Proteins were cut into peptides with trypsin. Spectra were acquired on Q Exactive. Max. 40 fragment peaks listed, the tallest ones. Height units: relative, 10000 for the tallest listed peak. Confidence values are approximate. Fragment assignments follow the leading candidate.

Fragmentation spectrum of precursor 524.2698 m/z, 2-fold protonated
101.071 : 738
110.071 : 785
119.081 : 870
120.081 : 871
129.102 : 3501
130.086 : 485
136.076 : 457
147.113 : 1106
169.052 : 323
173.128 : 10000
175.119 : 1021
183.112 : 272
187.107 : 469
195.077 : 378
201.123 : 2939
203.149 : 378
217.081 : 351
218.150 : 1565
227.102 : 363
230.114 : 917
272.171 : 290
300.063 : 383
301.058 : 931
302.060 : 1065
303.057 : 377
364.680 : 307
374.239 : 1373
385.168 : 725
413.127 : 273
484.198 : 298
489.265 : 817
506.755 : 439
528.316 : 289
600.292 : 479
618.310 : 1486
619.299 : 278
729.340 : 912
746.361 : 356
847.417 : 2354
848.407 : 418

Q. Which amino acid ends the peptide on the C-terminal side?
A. The residue is lysine (K).

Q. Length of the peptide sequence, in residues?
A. It contains 10 residues.

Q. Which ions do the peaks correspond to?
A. 147.113 y1 +K, 218.150 y2 +A, 374.239 y4 +GV, 489.265 y5 +D, 618.310 y6 +E, 746.361 y7 +Q, 847.417 y8 +T, 201.123 b2 +SL, 129.102 y1-H2O, 130.086 y1-NH3, 600.292 y6-H2O, 729.340 y7-NH3, 364.680 y7-H2O(2+), 183.112 b2-H2O, 173.128 a2, 230.114 internal TQ, 101.071 immonium Q

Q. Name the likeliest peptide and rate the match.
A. SLTQEDGVAK
Conf.: very high

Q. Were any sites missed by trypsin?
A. It has none.

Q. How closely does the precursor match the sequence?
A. +0.6 ppm, based on a calculated m/z of 524.2695.